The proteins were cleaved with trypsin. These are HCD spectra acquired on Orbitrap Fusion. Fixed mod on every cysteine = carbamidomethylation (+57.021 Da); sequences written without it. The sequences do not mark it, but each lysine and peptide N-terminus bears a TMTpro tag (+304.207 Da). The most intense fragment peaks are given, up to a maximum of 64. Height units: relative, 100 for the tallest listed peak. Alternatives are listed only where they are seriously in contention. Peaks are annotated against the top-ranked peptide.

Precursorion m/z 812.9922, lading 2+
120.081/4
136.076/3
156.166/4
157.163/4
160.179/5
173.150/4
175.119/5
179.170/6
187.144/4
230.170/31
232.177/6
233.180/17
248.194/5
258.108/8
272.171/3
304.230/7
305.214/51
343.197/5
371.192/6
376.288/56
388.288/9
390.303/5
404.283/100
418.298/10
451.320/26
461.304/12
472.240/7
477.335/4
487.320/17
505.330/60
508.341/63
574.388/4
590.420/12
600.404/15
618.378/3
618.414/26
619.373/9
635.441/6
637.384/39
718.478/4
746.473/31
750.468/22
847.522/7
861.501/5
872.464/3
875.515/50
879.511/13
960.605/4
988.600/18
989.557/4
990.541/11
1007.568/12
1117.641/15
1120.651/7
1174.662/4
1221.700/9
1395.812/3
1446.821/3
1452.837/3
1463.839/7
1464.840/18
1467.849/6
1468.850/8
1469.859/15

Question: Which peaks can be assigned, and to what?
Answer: 451.320 [y1], 508.341 [y2], 637.384 [y3], 750.468 [y4], 879.511 [y5], 1007.568 [y6], 1120.651 [y7], 1221.700 [y8], 404.283 [b1], 505.330 [b2], 618.414 [b3], 746.473 [b4], 875.515 [b5], 988.600 [b6], 1117.641 [b7], 1174.662 [b8], 619.373 [y3-H2O], 861.501 [y5-H2O], 989.557 [y6-H2O], 990.541 [y6-NH3], 487.320 [b2-H2O], 600.404 [b3-H2O], 376.288 [a1], 477.335 [a2], 590.420 [a3], 718.478 [a4], 847.522 [a5], 960.605 [a6], 258.108 [int QE], 343.197 [int TIQ], 371.192 [int IQE], 472.240 [int TIQE], 305.214 [cleaved tag]

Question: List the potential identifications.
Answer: {"VTIQEIEGK": "99%"}